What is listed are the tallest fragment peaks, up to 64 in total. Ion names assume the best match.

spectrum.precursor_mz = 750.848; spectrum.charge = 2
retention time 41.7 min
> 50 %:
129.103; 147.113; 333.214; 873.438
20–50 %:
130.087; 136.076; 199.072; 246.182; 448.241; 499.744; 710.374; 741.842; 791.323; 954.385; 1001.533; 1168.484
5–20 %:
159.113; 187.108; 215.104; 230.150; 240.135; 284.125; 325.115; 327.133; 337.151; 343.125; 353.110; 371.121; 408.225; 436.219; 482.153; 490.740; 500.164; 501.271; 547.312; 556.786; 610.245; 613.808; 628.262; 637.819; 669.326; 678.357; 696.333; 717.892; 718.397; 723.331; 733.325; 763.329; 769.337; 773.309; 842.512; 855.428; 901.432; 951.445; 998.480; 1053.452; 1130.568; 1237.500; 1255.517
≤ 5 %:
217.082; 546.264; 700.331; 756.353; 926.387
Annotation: 147.113 -> y1 +K | 246.182 -> y2 +V | 333.214 -> y3 +S | 448.241 -> y4 +D | 547.312 -> y5 +V | 710.374 -> y6 +Y | 873.438 -> y7 +Y | 1001.533 -> y8 +K | 501.271 -> y8 2+ | 1130.568 -> y9 +E | 637.819 -> y11 2+ +GS | 371.121 -> b4 | 500.164 -> b5 +E | 628.262 -> b6 +K | 791.323 -> b7 +Y | 954.385 -> b8 +Y | 1053.452 -> b9 +V | 1168.484 -> b10 +D | 1255.517 -> b11 +S | 129.103 -> y1-H2O | 130.087 -> y1-NH3 | 855.428 -> y7-H2O | 556.786 -> y9-H2O 2+ | 353.110 -> b4-H2O | 482.153 -> b5-H2O | 610.245 -> b6-H2O | 773.309 -> b7-H2O | 1237.500 -> b11-H2O | 199.072 -> a2 | 343.125 -> a4 | 763.329 -> a7 | 926.387 -> a8 | 741.842 -> precursor-H2O 2+ | 159.113 -> SV-CO internal | 187.108 -> SV internal | 215.104 -> VD internal | 217.082 -> SE internal | 327.133 -> YY internal | 136.076 -> immonium Y
First choice: [Gln->pyro-Glu]-QDGSEKYYVDSVK
Conf.: 0.99
Monoisotopic mass: 1499.6780 Da
Intensity explained: 79%
Bonds covered: 10 of 12
Taxon: Homo sapiens
Observed mass: 1499.681 Da
Residues the ladder does not order: Q1-D2, G3-S4

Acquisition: Species of origin: Homo sapiens. The proteins underwent trypsin digestion. The data were collected using HCD fragmentation.